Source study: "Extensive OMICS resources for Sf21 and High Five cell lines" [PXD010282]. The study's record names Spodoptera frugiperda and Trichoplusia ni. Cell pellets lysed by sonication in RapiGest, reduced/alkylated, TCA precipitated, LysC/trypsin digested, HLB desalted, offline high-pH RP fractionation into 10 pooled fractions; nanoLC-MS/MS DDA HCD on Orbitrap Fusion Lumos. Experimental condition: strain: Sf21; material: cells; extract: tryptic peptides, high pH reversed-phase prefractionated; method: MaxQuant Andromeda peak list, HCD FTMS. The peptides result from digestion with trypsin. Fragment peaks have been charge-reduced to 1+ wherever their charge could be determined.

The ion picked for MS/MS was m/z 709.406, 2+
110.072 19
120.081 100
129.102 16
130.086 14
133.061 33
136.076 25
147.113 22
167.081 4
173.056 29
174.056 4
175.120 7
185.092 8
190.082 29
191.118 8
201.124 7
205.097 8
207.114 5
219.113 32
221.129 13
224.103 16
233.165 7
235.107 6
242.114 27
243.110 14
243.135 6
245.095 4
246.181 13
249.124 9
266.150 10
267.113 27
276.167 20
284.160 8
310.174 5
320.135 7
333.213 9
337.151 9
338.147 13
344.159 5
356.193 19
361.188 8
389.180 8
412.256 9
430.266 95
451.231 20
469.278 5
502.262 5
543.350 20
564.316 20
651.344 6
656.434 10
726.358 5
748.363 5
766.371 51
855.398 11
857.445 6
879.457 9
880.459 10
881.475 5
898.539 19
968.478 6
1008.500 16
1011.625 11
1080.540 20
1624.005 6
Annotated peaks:
y1 +K	147.113
y2 +V	246.181
y3 +S	333.213
y4 +P	430.266
y5 +L	543.350
y6 +I	656.434
y8 +NQ	898.539
y9 +L	1011.625
y1-H2O	129.102
y1-NH3	130.086
y4-H2O	412.256
b3-H2O	242.114
b4-H2O	389.180
b5-H2O	502.262
b8-H2O	857.445
internal-PSV-H2O	266.150
internal-PSV	284.160
internal-LNQ	356.193
internal-LNQI	469.278
Imm-F	120.081
Peptide: GTTFLNQILPSVK (very high, 99%)
Formula: C65H108N16O19; Share of listed intensity explained: 42%; Bond coverage: 8 of 12; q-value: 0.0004; Precursor neutral mass: 1416.797 Da; Stretches of unproven order: G1-F4, N6-Q7